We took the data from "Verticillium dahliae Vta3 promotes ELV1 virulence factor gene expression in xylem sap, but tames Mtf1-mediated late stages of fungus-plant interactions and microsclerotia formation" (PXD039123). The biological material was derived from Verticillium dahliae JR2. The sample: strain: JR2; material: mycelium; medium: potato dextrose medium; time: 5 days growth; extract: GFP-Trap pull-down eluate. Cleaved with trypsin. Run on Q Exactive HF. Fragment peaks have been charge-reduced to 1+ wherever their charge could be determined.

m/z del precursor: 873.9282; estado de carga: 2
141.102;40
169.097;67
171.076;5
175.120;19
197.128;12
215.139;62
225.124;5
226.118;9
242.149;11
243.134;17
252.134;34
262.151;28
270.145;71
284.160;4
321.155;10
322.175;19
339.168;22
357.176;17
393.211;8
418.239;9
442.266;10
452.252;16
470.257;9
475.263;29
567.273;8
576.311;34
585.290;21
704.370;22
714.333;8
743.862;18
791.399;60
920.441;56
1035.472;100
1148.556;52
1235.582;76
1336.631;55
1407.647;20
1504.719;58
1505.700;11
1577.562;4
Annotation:
- 175.12: y1 +R
- 262.15: y2 +S
- 418.24: y4 +GV
- 475.26: y5 +G
- 576.31: y6 +T
- 704.37: y7 +Q
- 791.40: y8 +S
- 920.44: y9 +E
- 1035.47: y10 +D
- 1148.56: y11 +L
- 1235.58: y12 +S
- 1336.63: y13 +T
- 1504.72: y15 +PA
- 243.13: b2 +EL
- 743.86: y15-H2O(2+)
- 225.12: b2-H2O
- 322.18: b3-H2O
- 393.21: b4-H2O
- 215.14: a2
- 141.10: int. PA-CO
- 169.10: int. PA
- 252.13: int. PAT-H2O
- 270.15: int. PAT
- 357.18: int. PATS
- 470.26: int. PATSL
- 585.29: int. PATSLD
Proposed sequence: ELPATSLDESQTGGVSR [very strong, 99%]
Modifications: none
Molecular formula: C71H119N21O30
Precursor error: -0.8 ppm
Explained intensity: 87%
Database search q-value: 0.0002
Measured neutral mass: 1745.842 Da